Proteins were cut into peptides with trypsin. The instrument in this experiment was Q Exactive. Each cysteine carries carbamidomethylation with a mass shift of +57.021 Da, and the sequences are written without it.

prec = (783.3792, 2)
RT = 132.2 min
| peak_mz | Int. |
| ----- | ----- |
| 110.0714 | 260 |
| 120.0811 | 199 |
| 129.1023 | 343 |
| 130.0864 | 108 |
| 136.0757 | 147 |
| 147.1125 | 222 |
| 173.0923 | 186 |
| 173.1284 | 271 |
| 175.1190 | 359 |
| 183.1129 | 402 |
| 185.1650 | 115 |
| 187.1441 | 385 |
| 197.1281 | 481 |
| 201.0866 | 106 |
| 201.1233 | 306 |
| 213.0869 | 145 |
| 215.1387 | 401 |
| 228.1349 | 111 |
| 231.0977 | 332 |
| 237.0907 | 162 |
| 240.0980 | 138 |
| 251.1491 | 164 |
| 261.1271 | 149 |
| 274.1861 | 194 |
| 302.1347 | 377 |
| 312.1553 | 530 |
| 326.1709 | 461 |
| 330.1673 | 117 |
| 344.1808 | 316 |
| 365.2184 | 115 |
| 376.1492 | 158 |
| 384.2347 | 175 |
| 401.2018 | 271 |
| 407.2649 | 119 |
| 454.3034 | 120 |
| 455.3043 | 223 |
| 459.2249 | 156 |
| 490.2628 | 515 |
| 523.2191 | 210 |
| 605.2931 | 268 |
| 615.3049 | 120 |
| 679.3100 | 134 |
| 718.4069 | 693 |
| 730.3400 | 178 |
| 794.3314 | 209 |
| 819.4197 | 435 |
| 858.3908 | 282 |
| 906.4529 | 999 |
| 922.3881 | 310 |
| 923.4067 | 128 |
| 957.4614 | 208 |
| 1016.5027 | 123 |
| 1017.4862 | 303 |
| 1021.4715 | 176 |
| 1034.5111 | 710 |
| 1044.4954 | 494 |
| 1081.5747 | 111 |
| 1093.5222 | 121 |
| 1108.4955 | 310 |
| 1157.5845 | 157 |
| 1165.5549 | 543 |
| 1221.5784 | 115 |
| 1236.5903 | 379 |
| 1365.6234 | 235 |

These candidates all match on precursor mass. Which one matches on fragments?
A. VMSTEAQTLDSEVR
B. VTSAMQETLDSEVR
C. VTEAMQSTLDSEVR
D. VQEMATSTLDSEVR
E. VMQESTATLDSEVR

The answer is C. In terms of matched b and y ions, the counts are 5 for A, 7 for B, 13 for C, 7 for D and 5 for E.

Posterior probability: 99%
Fragment annotation: int(EA-CO) 173.0923 | a2 173.1284 | y1 175.1190 | b2-H2O 183.1129 | int(EA) 201.0866 | b2 201.1233 | int(TE-H2O) 213.0869 | int(TE) 231.0977 | y2 274.1861 | int(TEA) 302.1347 | b3-H2O 312.1553 | b3 330.1673 | b4 401.2018 | y4 490.2628 | y5 605.2931 | y7 819.4197 | y8 906.4529 | y9-H2O 1016.5027 | y9-NH3 1017.4862 | y9 1034.5111 | y10 1165.5549 | y11 1236.5903 | y12 1365.6234
Apparently also in the isolation window: LTELSVQDEEVM[+15.9949]R (2+, m/z 782.88): b2 215.1387 | b3 344.1808 | y5 679.3100 | y6 794.3314 | y7 922.3881 | y9 1108.4955 | y10 1221.5784